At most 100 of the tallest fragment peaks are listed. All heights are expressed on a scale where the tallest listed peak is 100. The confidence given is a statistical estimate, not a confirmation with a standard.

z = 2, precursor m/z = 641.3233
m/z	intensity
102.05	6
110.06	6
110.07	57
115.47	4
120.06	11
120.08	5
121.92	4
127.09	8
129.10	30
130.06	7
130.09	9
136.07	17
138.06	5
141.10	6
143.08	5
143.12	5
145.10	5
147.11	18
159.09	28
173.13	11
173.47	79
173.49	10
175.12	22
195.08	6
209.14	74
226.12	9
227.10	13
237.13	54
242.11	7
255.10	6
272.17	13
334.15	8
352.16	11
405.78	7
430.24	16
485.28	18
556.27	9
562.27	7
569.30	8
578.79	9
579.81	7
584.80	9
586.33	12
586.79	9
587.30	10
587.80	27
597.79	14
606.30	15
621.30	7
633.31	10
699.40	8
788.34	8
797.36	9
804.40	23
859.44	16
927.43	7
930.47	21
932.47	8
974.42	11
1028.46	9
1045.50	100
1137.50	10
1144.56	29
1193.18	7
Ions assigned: 175.12 -> y1 +R, 485.28 -> y4 +PVN, 586.33 -> y5 +T, 699.40 -> y6 +L, 859.44 -> y7 +C[Carbamidomethyl], 930.47 -> y8 +A, 1045.50 -> y9 +D, 1144.56 -> y10 +V, 237.13 -> b2 +HV, 352.16 -> b3 +D, 797.36 -> b7, 569.30 -> y5-NH3, 1028.46 -> y9-NH3, 334.15 -> b3-H2O, 209.14 -> a2, 110.07 -> H immonium
First choice: HVDAC[Carbamidomethyl]LTPVNR
Confidence: high
Matched intensity: 45%; Cleavages seen: 8 of 10; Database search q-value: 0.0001; Order not fixed by the main ion series: P8-N10

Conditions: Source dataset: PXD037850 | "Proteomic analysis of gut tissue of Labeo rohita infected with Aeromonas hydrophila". Source organism: Labeo rohita. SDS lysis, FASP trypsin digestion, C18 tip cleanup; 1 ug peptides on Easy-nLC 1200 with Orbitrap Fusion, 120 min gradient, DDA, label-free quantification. The sample: material: intestine tissue; treatment: vehicle (PBS injection); time: 48 hours post infection. Digestion protease: trypsin. The peptide ions were fragmented by HCD; the mass spectrometer was Orbitrap Fusion.